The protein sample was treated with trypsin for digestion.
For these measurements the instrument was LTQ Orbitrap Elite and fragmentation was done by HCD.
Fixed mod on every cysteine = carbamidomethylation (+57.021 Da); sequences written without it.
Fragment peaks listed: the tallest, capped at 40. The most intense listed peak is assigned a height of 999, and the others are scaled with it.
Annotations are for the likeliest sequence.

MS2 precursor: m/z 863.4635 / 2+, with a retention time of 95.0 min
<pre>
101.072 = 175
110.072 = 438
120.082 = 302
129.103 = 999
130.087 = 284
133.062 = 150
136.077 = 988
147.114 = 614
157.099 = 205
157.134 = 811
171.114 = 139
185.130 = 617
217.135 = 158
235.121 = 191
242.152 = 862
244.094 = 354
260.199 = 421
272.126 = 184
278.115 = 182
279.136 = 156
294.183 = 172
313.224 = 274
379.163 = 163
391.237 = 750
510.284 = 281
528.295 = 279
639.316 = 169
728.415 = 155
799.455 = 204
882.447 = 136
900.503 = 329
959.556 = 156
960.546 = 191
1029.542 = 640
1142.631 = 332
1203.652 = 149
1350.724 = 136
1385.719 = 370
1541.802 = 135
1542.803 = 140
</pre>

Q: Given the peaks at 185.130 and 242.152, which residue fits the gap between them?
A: Subtraction gives 57.022, which matches the residue mass of glycine (G) (57.021).

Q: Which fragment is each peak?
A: 147.114: y1 +K; 294.183: y2 +F; 391.237: y3 +P; 528.295: y4 +H; 728.415: y6 +SI; 799.455: y7 +A; 900.503: y8 +T; 1029.542: y9 +E; 1142.631: y10 +I; 1385.719: y12 +DQ; 1541.802: y14 +GV; 185.130: b2 +AI; 242.152: b3 +G; 129.103: y1-H2O; 130.087: y1-NH3; 510.284: y4-H2O; 157.134: a2; 157.099: internal GV; 171.114: internal IG; 235.121: internal HP; 244.094: internal DQ; 272.126: internal GVD; 101.072: immonium Q; 110.072: immonium H; 120.082: immonium F; 1542.803: y14 isotope

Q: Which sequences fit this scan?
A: AIGVDQIETASIHPFK
Confidence: 0.99

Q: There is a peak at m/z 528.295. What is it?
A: The signal at m/z 528.295 corresponds to y4, namely the last 4 residues (HPFK), charge 1+.